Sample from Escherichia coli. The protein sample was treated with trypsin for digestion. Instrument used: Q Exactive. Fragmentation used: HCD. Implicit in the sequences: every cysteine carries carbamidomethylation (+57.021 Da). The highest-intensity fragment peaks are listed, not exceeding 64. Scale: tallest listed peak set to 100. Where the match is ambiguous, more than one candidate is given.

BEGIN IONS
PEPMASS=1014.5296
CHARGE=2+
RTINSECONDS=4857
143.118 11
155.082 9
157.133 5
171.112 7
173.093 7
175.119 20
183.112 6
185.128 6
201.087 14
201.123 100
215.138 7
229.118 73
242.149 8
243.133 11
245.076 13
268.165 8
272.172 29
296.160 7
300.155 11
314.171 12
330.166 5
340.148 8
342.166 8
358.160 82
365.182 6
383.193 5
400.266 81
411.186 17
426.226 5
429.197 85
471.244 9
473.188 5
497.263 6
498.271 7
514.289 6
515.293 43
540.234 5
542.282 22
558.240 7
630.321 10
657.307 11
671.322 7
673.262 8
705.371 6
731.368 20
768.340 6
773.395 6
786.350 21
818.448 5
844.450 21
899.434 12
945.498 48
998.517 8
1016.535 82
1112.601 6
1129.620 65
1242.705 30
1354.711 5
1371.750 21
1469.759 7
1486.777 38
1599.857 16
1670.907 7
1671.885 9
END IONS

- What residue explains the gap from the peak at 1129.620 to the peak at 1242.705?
  The gap amounts to 113.085; the matching residue is leucine or isoleucine (L/I) at residue mass 113.084.

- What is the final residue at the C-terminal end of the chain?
  Arginine, written R.

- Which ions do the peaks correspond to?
  175.119: y1 +R
272.172: y2 +P
400.266: y3 +K
515.293: y4 +D
630.321: y5 +D
731.368: y6 +T
844.450: y7 +L
945.498: y8 +T
1016.535: y9 +A
1129.620: y10 +L
1242.705: y11 +L
1371.750: y12 +E
1486.777: y13 +D
1599.857: y14 +L
1670.907: y15 +A
229.118: b2 +DI
358.160: b3 +E
429.197: b4 +A
542.282: b5 +L
657.307: b6 +D
786.350: b7 +E
899.434: b8 +L
498.271: y4-NH3
998.517: y9-H2O
1112.601: y10-NH3
1354.711: y12-NH3
1469.759: y13-NH3
340.148: b3-H2O
411.186: b4-H2O
768.340: b7-H2O
201.123: a2
330.166: a3
514.289: a5
155.082: internal-AT-H2O
157.133: internal-AL-CO
173.093: internal-AT
185.128: internal-AL
201.087: internal-EA
215.138: internal-TL
243.133: internal-IE
245.076: internal-DE
296.160: internal-IEA-H2O
300.155: internal-ALD
314.171: internal-IEA
471.244: internal-LDEL

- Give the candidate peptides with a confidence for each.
  DIEALDELLATLTDDKPR
Confidence: secure

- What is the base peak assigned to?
  m/z 201.123: a2, the first 2 residues (DI), charge 1+, minus CO.

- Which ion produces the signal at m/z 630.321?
  The signal at m/z 630.321 corresponds to y5, namely the last 5 residues (DDKPR), charge 1+.

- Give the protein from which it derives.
  7-carboxy-7-deazaguanine synthase (queE, P64555), residues 167 to 184.

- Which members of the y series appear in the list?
  y1, y2, y3, y4, y5, y6, y7, y8, y9, y10, y11, y12, y13, y14 and y15.